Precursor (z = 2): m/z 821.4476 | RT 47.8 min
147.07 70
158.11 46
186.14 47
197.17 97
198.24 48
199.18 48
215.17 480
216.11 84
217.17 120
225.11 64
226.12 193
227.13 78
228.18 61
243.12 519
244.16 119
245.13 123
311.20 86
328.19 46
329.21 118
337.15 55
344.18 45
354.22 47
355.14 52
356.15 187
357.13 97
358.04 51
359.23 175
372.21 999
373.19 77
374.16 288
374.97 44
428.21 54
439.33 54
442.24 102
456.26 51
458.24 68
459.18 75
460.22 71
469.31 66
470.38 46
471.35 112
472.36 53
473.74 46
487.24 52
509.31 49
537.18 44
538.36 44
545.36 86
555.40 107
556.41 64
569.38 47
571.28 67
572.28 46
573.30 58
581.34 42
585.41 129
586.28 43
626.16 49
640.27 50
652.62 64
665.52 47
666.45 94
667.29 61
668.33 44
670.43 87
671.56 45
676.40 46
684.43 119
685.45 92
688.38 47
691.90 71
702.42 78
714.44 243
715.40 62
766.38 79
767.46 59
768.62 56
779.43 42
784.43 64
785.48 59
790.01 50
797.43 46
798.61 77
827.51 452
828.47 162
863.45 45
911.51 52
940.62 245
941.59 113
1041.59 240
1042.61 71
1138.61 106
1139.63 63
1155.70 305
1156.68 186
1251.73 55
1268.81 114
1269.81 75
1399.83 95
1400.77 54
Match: EIMLNTIIENVPQK
Est. probability: 98%
Lower-ranked matches: none found
Formula: C72H124N18O23S; Bond coverage: 11 of 13; Protein match: Pyruvate ferredoxin/flavodoxin oxidoreductase (Ccel_1390, B8I1E6); Observed mass: 1640.881 Da
Fragment ions: 147.07 is y1; 215.17 is a2; 225.11 is b2-H2O; 226.12 is b2-NH3; 243.12 is b2; 354.22 is y3-H2O; 356.15 is b3-H2O; 372.21 is y3; 373.19 is y3 M+1; 374.16 is b3; 374.97 is b3 M+1; 469.31 is b4-H2O; 471.35 is y4; 487.24 is b4; 573.30 is a5; 585.41 is y5; 586.28 is y5 M+1; 684.43 is b6-H2O; 702.42 is b6; 714.44 is y6; 715.40 is y6 M+1; 797.43 is b7-H2O; 827.51 is y7; 828.47 is y7 M+1; 911.51 is b8-NH3; 940.62 is y8; 941.59 is y8 M+1; 1041.59 is y9; 1042.61 is y9 M+1; 1138.61 is y10-NH3; 1139.63 is y10-NH3 M+1; 1155.70 is y10; 1156.68 is y10 M+1; 1251.73 is y11-NH3; 1268.81 is y11; 1269.81 is y11 M+1; 1399.83 is y12; 1400.77 is y12 M+1

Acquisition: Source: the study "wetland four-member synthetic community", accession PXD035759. Recorded for this sample: organism: Ruminiclostridium cellulolyticum + Desulfovibrio vulgaris + Methanospirillum hungatei + Methanosaeta concilii; strain: H10 + Hildenborough + JF-1 + GP6; material: cells (quad-culture cell pellet); medium: modified VM medium with 10 g/L cellulose. Peptides were generated by digestion with trypsin. Setup: LTQ Orbitrap Elite, HCD. Low-resolution MS/MS; allow 0.5 m/z on fragment masses.